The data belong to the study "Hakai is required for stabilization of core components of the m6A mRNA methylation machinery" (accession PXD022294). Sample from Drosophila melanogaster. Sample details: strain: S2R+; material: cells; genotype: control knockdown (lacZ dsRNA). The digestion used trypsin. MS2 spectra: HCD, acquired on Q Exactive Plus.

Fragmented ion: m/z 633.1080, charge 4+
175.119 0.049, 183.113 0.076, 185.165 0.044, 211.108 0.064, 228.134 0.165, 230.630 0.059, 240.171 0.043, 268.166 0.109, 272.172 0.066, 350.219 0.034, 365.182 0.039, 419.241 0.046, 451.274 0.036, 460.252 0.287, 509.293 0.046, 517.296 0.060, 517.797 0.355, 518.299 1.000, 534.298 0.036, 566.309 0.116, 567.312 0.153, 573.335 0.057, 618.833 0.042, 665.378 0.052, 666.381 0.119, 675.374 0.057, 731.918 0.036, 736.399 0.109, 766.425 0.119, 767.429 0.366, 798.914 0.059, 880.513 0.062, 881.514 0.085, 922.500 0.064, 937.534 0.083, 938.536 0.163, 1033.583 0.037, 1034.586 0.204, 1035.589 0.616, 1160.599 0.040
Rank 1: VLHEFKELALLADKSVYLPSTR 90%
Elemental formula: C117H189N29O33
Calculated mass: 2528.4003 Da
Error: +1.0 ppm
Intensity explained: 54%
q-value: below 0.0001
Organism: Drosophila melanogaster
Precursor neutral mass: 2528.403 Da
Order not fixed by the main ion series: V1-H3, E4-L8, A12-K14, S15-V16, P19-T21
Explained peaks:
175.119 0.049 = y1, 183.113 0.076 = ?, 185.165 0.044 = a2, 211.108 0.064 = ?, 228.134 0.165 = ?, 230.630 0.059 = y4(2+), 240.171 0.043 = ?, 268.166 0.109 = ?, 272.172 0.066 = ?, 350.219 0.034 = b3, 365.182 0.039 = ?, 419.241 0.046 = ?, 451.274 0.036 = ?, 460.252 0.287 = y4, 509.293 0.046 = ?, 517.296 0.060 = ?, 517.797 0.355 = ?, 518.299 1.000 = internal FKEL, 534.298 0.036 = b9(2+), 566.309 0.116 = ?, 567.312 0.153 = ?, 573.335 0.057 = y5, 618.833 0.042 = y11(2+), 665.378 0.052 = ?, 666.381 0.119 = ?, 675.374 0.057 = y12(2+), 731.918 0.036 = y13(2+), 736.399 0.109 = y6, 766.425 0.119 = ?, 767.429 0.366 = y14(2+), 798.914 0.059 = ?, 880.513 0.062 = ?, 881.514 0.085 = ?, 922.500 0.064 = y8, 937.534 0.083 = ?, 938.536 0.163 = ?, 1033.583 0.037 = ?, 1034.586 0.204 = ?, 1035.589 0.616 = b18(2+), 1160.599 0.040 = ?